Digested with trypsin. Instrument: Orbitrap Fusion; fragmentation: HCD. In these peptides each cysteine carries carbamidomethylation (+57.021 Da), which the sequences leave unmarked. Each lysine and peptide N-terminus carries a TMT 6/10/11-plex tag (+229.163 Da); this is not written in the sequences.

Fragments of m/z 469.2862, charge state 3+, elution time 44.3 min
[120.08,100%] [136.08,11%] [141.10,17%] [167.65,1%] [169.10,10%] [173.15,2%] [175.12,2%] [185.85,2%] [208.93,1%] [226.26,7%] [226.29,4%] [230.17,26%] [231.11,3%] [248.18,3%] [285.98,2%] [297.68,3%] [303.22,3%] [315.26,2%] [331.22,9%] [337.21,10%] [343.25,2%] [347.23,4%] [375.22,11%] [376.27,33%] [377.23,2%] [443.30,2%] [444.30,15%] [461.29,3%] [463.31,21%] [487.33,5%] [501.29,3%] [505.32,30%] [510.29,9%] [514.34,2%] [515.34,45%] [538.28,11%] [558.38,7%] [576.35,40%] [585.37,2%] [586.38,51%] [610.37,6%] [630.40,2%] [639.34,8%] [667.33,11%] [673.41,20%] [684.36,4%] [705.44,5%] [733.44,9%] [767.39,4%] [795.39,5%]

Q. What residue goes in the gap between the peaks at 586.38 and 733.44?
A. The spacing comes out at 147.06. That corresponds to phenylalanine (F), residue mass 147.07.

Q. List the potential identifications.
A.
- TLAAFPAEK - 99%

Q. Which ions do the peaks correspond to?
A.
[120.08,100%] [imm F] [136.08,11%] [none] [141.10,17%] [int(PA-CO)] [167.65,1%] [none] [169.10,10%] [int(PA)] [173.15,2%] [none] [175.12,2%] [none] [185.85,2%] [none] [208.93,1%] [none] [226.26,7%] [none] [226.29,4%] [none] [230.17,26%] [tag ion] [231.11,3%] [none] [248.18,3%] [none] [285.98,2%] [none] [297.68,3%] [none] [303.22,3%] [a1] [315.26,2%] [none] [331.22,9%] [b1] [337.21,10%] [y4++] [343.25,2%] [none] [347.23,4%] [none] [375.22,11%] [none] [376.27,33%] [y1] [377.23,2%] [none] [443.30,2%] [none] [444.30,15%] [b2] [461.29,3%] [none] [463.31,21%] [none] [487.33,5%] [none] [501.29,3%] [none] [505.32,30%] [y2] [510.29,9%] [none] [514.34,2%] [none] [515.34,45%] [b3] [538.28,11%] [none] [558.38,7%] [a4] [576.35,40%] [y3] [585.37,2%] [none] [586.38,51%] [b4] [610.37,6%] [none] [630.40,2%] [none] [639.34,8%] [none] [667.33,11%] [none] [673.41,20%] [y4] [684.36,4%] [none] [705.44,5%] [a5] [733.44,9%] [b5] [767.39,4%] [none] [795.39,5%] [none]

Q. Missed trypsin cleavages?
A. No missed sites.

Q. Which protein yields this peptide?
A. Serine/threonine-protein phosphatase CPPED1 (CPPED1, Q9BRF8), residues 17 to 25.

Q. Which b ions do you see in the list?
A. b1, b2, b3, b4 and b5.